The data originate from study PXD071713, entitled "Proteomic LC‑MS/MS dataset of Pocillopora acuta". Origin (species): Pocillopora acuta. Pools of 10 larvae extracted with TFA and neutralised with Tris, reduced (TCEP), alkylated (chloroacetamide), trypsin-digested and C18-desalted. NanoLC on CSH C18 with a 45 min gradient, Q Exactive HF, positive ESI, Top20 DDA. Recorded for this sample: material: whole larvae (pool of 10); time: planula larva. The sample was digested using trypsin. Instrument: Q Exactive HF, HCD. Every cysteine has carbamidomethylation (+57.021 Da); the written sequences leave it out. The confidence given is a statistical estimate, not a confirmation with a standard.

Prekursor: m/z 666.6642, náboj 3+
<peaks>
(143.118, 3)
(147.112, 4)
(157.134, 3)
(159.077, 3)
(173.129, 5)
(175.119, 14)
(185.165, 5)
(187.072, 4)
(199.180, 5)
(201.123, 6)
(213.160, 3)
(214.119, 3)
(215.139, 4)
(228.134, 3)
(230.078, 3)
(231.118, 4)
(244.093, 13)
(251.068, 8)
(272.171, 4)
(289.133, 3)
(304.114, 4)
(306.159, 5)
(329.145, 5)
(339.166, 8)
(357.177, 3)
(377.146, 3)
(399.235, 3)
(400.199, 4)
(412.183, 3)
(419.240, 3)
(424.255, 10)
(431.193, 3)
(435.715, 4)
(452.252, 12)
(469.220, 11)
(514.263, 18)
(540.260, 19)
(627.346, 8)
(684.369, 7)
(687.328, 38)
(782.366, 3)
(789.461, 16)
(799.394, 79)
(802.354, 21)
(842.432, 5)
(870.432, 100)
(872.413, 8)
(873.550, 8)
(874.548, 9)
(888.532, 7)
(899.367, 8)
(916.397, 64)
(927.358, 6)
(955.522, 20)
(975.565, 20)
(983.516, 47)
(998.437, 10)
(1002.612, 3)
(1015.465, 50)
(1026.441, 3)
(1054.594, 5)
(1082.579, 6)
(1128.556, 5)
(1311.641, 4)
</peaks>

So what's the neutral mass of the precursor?
The m/z less the proton mass (1.00728), all multiplied by 3, is 1996.971 Da.

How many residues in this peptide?
The peptide is 17 residues long.

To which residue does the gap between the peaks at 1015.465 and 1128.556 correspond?
Subtraction gives 113.091, which matches the residue mass of leucine or isoleucine (L/I) (113.084).

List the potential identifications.
RLEDLGDAIVNDFAYMR 99%

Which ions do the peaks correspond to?
870.432 (b8) | 799.394 (b7) | 916.397 (y7) | 1015.465 (y8) | 983.516 (b9) | 687.328 (y5) | 802.354 (y6) | 955.522 (a9) | 540.260 (y4) | 514.263 (b4) | 175.119 (y1) | 244.093 (internal GDA) | 469.220 (y3) | 998.437 (y8-NH3) | 627.346 (b5) | 899.367 (y7-NH3) | 684.369 (b6) | 1082.579 (b10) | 306.159 (y2) | 842.432 (a8) | 1128.556 (y9) | 1054.594 (a10) | 185.165 (internal IV-CO) | 329.145 (internal VND) | 187.072 (internal DA) | 435.715 (b8++) | 400.199 (b7++) | 1311.641 (b12) | 213.160 (internal IV) | 782.366 (b7-NH3) | 230.078 (internal ND) | 214.119 (internal VN) | 159.077 (internal DA-CO) | 357.177 (internal LGDA) | 399.235 (b3) | 289.133 (y2-NH3) | 377.146 (internal NDF)

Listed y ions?
y1, y2, y3, y4, y5, y6, y7, y8 and y9.